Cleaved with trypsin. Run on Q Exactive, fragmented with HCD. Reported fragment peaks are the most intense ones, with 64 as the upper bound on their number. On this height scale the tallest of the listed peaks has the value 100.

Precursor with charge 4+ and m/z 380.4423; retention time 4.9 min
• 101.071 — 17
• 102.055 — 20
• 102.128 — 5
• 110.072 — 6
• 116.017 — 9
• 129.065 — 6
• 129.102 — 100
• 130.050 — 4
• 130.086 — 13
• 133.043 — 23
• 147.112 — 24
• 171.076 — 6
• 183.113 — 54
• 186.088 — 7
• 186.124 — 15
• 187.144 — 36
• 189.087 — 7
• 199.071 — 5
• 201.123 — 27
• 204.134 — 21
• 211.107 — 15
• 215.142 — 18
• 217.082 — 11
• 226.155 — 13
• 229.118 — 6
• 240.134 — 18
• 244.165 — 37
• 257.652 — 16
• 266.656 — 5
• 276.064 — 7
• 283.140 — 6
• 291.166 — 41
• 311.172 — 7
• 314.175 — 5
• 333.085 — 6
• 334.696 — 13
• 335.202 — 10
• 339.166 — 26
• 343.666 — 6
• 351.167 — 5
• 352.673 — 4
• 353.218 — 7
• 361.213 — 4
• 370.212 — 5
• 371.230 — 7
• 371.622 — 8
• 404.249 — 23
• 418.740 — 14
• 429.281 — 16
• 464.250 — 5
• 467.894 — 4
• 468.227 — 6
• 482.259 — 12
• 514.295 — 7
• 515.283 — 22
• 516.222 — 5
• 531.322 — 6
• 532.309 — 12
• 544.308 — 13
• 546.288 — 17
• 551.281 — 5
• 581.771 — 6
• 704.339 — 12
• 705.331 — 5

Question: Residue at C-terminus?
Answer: Lysine (K)

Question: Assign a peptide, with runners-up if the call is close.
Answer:
#1 VEKLESEC[Carbamidomethyl]N[Deamidated]GKPK, probability 0.99

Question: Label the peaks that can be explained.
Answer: 129.102 = y1-H2O+; 291.166 = b5-H2O++; 244.165 = y2+; 201.123 = a2+; 147.112 = y1+; 133.043 = imm C(cam); 102.055 = imm E; 215.142 = y4++; 429.281 = y4+; 211.107 = b2-H2O+; 544.308 = y5+; 130.086 = y1-NH3+; 226.155 = y2-H2O+; 704.339 = y6+; 353.218 = EKL-H2O internal; 371.230 = EKL internal; 581.771 = y10++; 333.085 = C[Carbamidomethyl]N[Deamidated]G internal; 229.118 = b2+; 516.222 = y9-H2O++; 352.673 = y6++